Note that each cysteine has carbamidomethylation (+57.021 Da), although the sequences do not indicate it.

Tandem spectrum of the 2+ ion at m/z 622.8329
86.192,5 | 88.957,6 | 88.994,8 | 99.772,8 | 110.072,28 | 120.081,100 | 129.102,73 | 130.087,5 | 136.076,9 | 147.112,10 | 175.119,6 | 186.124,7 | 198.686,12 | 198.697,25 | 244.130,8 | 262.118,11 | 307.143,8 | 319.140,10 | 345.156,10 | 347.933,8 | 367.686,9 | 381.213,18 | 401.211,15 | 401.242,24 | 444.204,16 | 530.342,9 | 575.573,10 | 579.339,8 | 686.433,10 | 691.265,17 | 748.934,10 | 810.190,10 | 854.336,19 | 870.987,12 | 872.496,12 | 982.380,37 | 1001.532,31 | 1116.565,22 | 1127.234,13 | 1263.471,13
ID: KDEGEGVLGGRK
Assignment confidence: confident, 99%
PTMs: none; Calculated mass: 1243.6521 Da; Mass error: -0.7 ppm; Explained intensity: 27%; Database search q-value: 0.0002; Protein match: Complexin, putative (A0A3Q0KFR3); Protein positions: 25-36; Observed mass: 1243.651 Da; Order taken from the database: G4-E5, G6-V7, L8-R11
Marked peaks:
y1 147.112
y5 530.342
y7 686.433
y9 872.496
y10 1001.532
y11 1116.565
b2 244.130
y1-H2O 129.102
y1-NH3 130.087

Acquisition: The sample is from Schistosoma mansoni. Experimental condition: material: esophageal fragment; time: adult, 45 days after mouse infection. Protease used: trypsin.